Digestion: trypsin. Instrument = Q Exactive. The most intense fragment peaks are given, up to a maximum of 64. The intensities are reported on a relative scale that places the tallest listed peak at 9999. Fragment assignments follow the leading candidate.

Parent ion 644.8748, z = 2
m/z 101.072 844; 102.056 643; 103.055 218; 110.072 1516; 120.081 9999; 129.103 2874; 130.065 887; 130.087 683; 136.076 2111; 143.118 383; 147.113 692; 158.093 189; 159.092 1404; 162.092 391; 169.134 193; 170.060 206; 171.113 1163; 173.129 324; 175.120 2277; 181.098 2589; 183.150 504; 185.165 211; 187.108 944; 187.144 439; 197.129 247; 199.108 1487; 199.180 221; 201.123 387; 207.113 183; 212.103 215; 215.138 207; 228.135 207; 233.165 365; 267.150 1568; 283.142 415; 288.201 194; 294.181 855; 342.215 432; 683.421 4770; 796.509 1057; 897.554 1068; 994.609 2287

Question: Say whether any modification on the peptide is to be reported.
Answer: Negative.

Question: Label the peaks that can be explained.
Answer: {"175.120": "y1+", "288.201": "y2+", "683.421": "y6+", "342.215": "y6++", "796.509": "y7+", "897.554": "y8+", "994.609": "y9+", "158.093": "y1-NH3+", "267.150": "a2+", "171.113": "int(PT-CO)", "181.098": "int(PT-H2O)", "187.144": "int(TL-CO)", "197.129": "int(TL-H2O)", "199.108": "int(PT)", "212.103": "int(PN)", "215.138": "int(TL)", "283.142": "int(PNA)", "120.081": "immonium F"}

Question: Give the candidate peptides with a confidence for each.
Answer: FFPTLPNALLR [0.99]

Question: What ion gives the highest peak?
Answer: It is immonium F at m/z 120.081: the immonium ion of phenylalanine.